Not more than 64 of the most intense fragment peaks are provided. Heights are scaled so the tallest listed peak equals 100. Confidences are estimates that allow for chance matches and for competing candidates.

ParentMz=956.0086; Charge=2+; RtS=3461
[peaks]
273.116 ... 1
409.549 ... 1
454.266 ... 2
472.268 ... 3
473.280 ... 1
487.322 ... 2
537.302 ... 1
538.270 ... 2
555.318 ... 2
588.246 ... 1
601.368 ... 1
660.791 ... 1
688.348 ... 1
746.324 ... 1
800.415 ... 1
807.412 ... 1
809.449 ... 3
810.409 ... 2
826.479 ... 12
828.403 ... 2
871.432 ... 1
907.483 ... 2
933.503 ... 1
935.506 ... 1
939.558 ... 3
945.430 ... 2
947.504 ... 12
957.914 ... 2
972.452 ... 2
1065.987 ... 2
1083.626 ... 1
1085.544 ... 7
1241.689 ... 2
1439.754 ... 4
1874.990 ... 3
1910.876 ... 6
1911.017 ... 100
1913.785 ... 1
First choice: VTGTIT[Dehydrated]DGTGSLPGANVQIK (35%)
Neutral mass: 1910.003 Da
Fragment matches: 454.266 = b5-H2O | 472.268 = b5 | 487.322 = y4 | 537.302 = b6-H2O | 555.318 = b6 | 601.368 = y5 | 800.415 = a9 | 809.449 = y8-NH3 | 810.409 = b9-H2O | 826.479 = y8 | 828.403 = b9 | 939.558 = y9 | 947.504 = p-NH3 2+ | 972.452 = b11 | 1083.626 = y11 | 1085.544 = b12 | 1241.689 = y13 | 1439.754 = y15 | 1911.017 = p

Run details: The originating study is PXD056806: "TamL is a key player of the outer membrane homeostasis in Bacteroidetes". The sample derives from Flavobacterium johnsoniae. Sample details: medium: CYE medium. Digestion enzyme: trypsin. The mass spectrometer used for acquisition was timsTOF Pro.